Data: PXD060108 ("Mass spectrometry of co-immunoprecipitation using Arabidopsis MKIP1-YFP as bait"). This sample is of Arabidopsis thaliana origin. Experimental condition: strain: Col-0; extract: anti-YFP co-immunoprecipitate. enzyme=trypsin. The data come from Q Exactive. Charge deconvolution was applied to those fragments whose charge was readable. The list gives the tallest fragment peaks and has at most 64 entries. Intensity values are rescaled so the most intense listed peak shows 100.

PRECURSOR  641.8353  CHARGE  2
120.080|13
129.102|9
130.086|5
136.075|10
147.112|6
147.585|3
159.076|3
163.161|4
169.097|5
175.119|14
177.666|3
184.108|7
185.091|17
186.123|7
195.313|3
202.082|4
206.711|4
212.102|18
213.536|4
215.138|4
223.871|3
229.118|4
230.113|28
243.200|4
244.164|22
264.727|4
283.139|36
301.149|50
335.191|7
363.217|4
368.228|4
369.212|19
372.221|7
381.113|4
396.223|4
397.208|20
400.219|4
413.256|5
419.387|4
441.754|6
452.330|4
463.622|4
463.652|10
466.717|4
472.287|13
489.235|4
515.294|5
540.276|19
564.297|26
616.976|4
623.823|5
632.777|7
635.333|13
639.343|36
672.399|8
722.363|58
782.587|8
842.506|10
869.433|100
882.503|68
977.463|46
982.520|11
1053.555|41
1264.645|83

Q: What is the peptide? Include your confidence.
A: QTALFSATQTSK
Confidence: 0.99
Alternative assignments: none in contention

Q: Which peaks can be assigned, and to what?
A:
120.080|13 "immonium F"
129.102|9 "y1-H2O"
130.086|5 "y1-NH3"
136.075|10 "unassigned"
147.112|6 "y1"
147.585|3 "unassigned"
159.076|3 "int. SA"
163.161|4 "unassigned"
169.097|5 "unassigned"
175.119|14 "unassigned"
177.666|3 "unassigned"
184.108|7 "unassigned"
185.091|17 "unassigned"
186.123|7 "unassigned"
195.313|3 "unassigned"
202.082|4 "unassigned"
206.711|4 "unassigned"
212.102|18 "b2-H2O"
213.536|4 "unassigned"
215.138|4 "unassigned"
223.871|3 "unassigned"
229.118|4 "unassigned"
230.113|28 "b2"
243.200|4 "unassigned"
244.164|22 "unassigned"
264.727|4 "unassigned"
283.139|36 "b3-H2O"
301.149|50 "b3"
335.191|7 "y3"
363.217|4 "unassigned"
368.228|4 "unassigned"
369.212|19 "unassigned"
372.221|7 "unassigned"
381.113|4 "unassigned"
396.223|4 "b4-H2O"
397.208|20 "b4-NH3"
400.219|4 "unassigned"
413.256|5 "unassigned"
419.387|4 "unassigned"
441.754|6 "unassigned"
452.330|4 "unassigned"
463.622|4 "unassigned"
463.652|10 "unassigned"
466.717|4 "unassigned"
472.287|13 "unassigned"
489.235|4 "unassigned"
515.294|5 "unassigned"
540.276|19 "unassigned"
564.297|26 "y5"
616.976|4 "unassigned"
623.823|5 "unassigned"
632.777|7 "unassigned"
635.333|13 "y6"
639.343|36 "unassigned"
672.399|8 "unassigned"
722.363|58 "y7"
782.587|8 "unassigned"
842.506|10 "unassigned"
869.433|100 "y8"
882.503|68 "unassigned"
977.463|46 "unassigned"
982.520|11 "y9"
1053.555|41 "y10"
1264.645|83 "unassigned"